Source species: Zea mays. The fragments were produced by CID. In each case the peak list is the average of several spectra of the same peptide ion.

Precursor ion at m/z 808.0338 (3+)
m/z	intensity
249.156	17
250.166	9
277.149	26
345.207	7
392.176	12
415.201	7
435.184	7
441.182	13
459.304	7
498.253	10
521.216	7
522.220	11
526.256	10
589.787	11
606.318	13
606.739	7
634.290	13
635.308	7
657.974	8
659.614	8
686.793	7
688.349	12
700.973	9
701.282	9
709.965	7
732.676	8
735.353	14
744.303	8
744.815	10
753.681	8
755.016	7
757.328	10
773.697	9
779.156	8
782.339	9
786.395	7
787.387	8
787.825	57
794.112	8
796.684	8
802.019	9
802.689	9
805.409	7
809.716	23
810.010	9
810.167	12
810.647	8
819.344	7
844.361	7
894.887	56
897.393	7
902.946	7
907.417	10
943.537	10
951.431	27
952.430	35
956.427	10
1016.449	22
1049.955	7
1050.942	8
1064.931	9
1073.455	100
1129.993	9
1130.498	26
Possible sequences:
1. YLDELTLSDHM[Oxidation]WDDGNSLGPK: 0.80
2. YLDELTLSDHMW[Oxidation]DDGNSLGPK: 0.20
Same sequence; the site is what is uncertain.
Annotation under the best match:
* 249.156 = a2
* 277.149 = b2
* 392.176 = b3
* 521.216 = b4
* 634.290 = b5
* 686.793 = y12(2+)
* 735.353 = b6
* 744.303 = y13(2+)
* 744.815 = y13(2+)+i
* 787.387 = y8
* 787.825 = y14(2+)
* 802.019 = p-H2O(3+)
* 844.361 = y15(2+)
* 894.887 = y16(2+)
* 951.431 = y17(2+)
* 1064.931 = y19-NH3(2+)
* 1073.455 = y19(2+)
* 1129.993 = y20(2+)